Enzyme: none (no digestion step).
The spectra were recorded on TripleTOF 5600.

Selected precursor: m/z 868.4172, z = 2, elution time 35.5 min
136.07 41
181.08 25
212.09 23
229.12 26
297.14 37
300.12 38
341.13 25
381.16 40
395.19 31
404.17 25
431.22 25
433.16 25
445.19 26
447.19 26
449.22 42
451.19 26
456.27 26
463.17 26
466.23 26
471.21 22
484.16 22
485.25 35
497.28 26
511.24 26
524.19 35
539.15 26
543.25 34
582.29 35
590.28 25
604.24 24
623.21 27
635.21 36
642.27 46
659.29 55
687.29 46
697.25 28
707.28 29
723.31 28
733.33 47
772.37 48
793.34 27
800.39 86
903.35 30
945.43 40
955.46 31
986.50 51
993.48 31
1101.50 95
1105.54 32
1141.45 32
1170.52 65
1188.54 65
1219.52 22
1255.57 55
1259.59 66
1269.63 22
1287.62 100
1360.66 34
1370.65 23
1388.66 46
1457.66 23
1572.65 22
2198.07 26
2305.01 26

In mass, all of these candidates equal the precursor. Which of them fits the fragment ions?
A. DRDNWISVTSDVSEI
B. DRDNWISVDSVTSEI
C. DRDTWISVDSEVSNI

B fits best. Count of matched b and y ions: 4 for A, 8 for B and 0 for C.

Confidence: high, 99%
Explained peaks:
  449.22 y4
  687.29 b5
  800.39 b6
  986.50 b8
  1101.50 b9
  1188.54 b10
  1287.62 b11
  1388.66 b12
  431.22 y4-H2O
  1170.52 b10-H2O
  1269.63 b11-H2O
  1370.65 b12-H2O
  1457.66 b13-H2O
  659.29 a5
  1360.66 a12